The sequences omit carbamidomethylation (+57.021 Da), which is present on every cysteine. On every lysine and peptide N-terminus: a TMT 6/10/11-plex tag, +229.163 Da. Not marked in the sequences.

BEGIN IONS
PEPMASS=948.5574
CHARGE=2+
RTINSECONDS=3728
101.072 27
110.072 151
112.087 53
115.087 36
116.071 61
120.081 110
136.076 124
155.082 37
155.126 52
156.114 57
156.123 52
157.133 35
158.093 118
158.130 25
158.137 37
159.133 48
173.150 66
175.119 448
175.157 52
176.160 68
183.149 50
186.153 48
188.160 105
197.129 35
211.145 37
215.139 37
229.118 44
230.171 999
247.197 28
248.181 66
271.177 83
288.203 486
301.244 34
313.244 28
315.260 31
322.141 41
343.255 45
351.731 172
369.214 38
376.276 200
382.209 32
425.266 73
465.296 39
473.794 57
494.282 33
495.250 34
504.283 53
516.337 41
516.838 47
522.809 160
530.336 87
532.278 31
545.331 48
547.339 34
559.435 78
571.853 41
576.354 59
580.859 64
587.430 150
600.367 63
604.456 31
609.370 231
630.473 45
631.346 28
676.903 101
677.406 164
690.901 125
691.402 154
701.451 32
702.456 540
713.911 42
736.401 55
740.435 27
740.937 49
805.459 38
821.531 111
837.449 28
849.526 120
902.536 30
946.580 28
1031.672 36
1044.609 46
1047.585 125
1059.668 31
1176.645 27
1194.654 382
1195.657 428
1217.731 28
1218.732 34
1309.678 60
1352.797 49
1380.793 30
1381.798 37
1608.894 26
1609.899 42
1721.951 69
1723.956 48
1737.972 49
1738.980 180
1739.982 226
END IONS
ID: KDFPLTGYVELR [0.99]
Modified residues: only the fixed ones
Formula: C83[13C]8H144N18[15N]2O23
Calculated monoisotopic mass: 1895.0922 Da
Precursor error: +4.2 ppm
Share of listed intensity explained: 61%
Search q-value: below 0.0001
From protein: NADH dehydrogenase [ubiquinone] iron-sulfur protein 3, mitochondrial (Ndufs3, Q9DCT2)
Protein positions: 199-210
Stretches of unproven order: none
Matched peaks: 230.17 = tag ion; 702.46 = b2; 288.20 = y2; 175.12 = y1; 1195.66 = y10 isotope; 1194.65 = y10; 609.37 = b7++; 691.40 = b8++ isotope; 587.43 = b1; 1047.59 = y9; 690.90 = b8++; 136.08 = Y immonium; 849.53 = b3; 158.09 = y1-NH3; 821.53 = a3; 120.08 = F immonium; 271.18 = y2-NH3; 559.44 = a1; 580.86 = b6++; 600.37 = b7-H2O++; 1309.68 = y11; 736.40 = y6; 112.09 = R-NH3 immonium; 1352.80 = a8; 1609.90 = b10 isotope; 571.85 = b6-H2O++; 322.14 = int TGY; 369.21 = int PLTG; 1381.80 = b8 isotope; 1031.67 = a5; 1218.73 = b7 isotope; 1059.67 = b5; 532.28 = int PLTGY; 1380.79 = b8; 631.35 = int PLTGYV; 837.45 = y7; 1217.73 = b7; 946.58 = b4; 1176.65 = y10-H2O; 740.44 = b9++; 1608.89 = b10

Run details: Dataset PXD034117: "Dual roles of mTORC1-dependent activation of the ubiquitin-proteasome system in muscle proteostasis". The origin of the sample is Mus musculus. The sample: material: skeletal muscle. The proteins underwent trypsin digestion. The experiment used Q Exactive HF as its mass spectrometer.